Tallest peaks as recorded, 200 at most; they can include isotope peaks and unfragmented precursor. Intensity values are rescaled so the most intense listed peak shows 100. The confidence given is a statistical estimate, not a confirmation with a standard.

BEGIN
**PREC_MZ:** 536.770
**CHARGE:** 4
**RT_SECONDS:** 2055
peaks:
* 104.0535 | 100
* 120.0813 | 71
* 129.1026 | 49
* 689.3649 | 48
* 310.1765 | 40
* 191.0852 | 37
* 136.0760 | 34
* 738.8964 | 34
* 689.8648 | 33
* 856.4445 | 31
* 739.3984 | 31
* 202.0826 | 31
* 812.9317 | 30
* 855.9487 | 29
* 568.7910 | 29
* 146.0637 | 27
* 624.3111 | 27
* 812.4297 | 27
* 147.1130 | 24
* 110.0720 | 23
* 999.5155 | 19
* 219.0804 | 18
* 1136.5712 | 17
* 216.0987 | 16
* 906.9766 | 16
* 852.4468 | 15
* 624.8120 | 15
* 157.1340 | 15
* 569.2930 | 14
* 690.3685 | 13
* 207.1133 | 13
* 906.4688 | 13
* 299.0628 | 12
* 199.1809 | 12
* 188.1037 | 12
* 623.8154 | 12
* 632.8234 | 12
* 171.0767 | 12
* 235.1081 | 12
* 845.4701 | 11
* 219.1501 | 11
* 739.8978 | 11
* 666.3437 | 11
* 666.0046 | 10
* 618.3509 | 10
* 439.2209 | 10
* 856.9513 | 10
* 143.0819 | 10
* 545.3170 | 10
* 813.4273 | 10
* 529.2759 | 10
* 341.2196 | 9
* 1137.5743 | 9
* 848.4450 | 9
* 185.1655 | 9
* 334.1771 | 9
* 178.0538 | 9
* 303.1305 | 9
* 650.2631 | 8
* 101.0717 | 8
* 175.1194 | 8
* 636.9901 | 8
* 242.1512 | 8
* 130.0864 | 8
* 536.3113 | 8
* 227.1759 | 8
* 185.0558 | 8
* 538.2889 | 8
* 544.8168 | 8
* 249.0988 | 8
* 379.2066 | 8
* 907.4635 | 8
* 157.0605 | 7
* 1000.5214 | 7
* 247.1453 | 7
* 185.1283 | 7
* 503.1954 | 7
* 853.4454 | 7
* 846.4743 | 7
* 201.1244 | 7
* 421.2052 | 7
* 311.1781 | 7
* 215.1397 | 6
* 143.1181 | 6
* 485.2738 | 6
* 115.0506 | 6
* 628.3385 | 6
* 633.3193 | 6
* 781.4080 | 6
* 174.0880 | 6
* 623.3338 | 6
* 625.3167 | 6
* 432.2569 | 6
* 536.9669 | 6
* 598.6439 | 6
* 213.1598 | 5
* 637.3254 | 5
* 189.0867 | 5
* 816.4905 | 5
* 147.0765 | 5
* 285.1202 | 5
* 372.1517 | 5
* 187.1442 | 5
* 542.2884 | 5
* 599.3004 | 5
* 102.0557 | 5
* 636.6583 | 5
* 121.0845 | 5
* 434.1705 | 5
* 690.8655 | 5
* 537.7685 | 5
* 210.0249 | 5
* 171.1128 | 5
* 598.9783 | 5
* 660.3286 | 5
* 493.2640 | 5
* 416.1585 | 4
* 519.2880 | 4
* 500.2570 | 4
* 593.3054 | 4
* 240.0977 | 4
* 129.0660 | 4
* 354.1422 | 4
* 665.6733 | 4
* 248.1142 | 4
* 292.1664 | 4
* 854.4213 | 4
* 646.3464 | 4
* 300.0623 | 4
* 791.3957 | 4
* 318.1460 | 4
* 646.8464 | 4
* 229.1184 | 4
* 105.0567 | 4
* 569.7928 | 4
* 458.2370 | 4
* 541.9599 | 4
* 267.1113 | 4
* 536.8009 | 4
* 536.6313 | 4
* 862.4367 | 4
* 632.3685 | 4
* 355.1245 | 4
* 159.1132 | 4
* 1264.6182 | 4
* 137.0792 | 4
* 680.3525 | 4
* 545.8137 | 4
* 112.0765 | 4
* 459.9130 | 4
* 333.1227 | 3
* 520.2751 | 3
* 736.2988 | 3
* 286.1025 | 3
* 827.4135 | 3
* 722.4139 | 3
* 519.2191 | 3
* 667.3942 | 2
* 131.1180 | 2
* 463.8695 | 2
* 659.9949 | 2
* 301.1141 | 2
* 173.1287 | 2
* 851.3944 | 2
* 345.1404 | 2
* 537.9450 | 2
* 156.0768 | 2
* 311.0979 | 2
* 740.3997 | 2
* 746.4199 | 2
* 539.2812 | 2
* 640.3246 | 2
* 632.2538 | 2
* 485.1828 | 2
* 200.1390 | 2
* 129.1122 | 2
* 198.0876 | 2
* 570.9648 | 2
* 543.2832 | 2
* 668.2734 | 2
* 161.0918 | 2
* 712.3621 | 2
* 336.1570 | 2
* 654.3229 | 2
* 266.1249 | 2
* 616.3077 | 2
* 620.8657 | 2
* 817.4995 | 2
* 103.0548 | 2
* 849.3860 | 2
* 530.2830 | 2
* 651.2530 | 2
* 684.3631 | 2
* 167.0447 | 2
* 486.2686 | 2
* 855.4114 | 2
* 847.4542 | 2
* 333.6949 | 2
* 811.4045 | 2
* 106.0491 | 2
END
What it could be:
1) MSNTSFVIQHFADKVEYK (confidence 99%)
Modifications: none
Calculated mass: 2143.0408 Da
Share of listed intensity explained: 70%
Source protein: Unconventional myosin-Vc (MYO5C, Q9NQX4)
Order taken from the database: M1-S2, K14-V15
Interpreted peaks: 101.07 Q immonium | 102.06 E immonium | 104.05 M immonium | 105.06 M immonium isotope | 110.07 H immonium | 120.08 F immonium | 121.08 F immonium isotope | 129.10 y1-18 | 130.09 y1-17 | 136.08 Y immonium | 137.08 Y immonium isotope | 147.08 y2-17^2 | 147.11 y1 | 161.09 TS-28 internal | 171.08 TS-18 internal | 174.09 SN-28 internal | 185.17 VI-28 internal | 188.10 NT-28 internal | 189.09 TS internal | 191.09 a2 | 198.09 NT-18 internal | 201.12 VE-28 internal | 202.08 SN internal | 207.11 SF-28 internal | 213.16 VI internal | 216.10 NT internal | 219.08 b2 | 219.15 FV-28 internal | 229.12 VE internal | 235.11 SF internal | 242.15 IQ internal | 247.15 FV internal | 266.12 QH internal | 285.12 SNT-18 internal | 292.17 y2-18 | 303.13 SNT internal | 310.18 y2 | 311.18 y2 isotope | 318.15 TSF-18 internal | 333.12 b3 | 333.69 y5^2 | 334.18 SFV internal | 336.16 TSF internal | 341.22 VIQ internal | 379.21 IQH internal | 416.16 b4-18 | 421.21 y3-18 | 434.17 b4 | 439.22 y3 | 459.91 y11^3 | 500.26 y8^2 | 503.20 b5-18 | 520.28 y4-18 | 541.96 y13^3 | 568.79 y9^2 | 569.29 y9^2 isotope | 569.79 y9^2 2nd isotope | 570.96 y14^3 | 623.82 y10-18^2 | 624.31 y10-17^2 | 624.81 y10-17^2 isotope | 625.32 y10-17^2 2nd isotope | 632.82 y10^2 | 633.32 y10^2 isotope | 650.26 b6-18 | 651.25 b6-17 | 668.27 b6 | 680.35 y11-18^2 | 689.36 y11^2 | 689.86 y11^2 isotope | 690.37 y11^2 2nd isotope | 690.87 y11^2 3rd isotope | 738.90 y12^2 | 739.40 y12^2 isotope | 739.90 y12^2 2nd isotope | 740.40 y12^2 3rd isotope | 781.41 y6 | 812.43 y13^2 | 812.93 y13^2 isotope | 813.43 y13^2 2nd isotope | 852.45 y7 | 853.45 y7 isotope | 855.95 y14^2 | 856.44 y14^2 isotope | 856.95 y14^2 2nd isotope | 906.47 y15^2 | 906.98 y15^2 isotope | 999.52 y8 | 1000.52 y8 isotope | 1136.57 y9 | 1137.57 y9 isotope

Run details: Material from Homo sapiens was analysed. Sample conditions: strain: HUVEC; material: endothelial cell lysate immunoprecipitate; treatment: VEGF; time: 60 min; method: nanoLC-MS/MS Q Exactive, label-free DDA. Digested with trypsin. Fragmentation mode: HCD.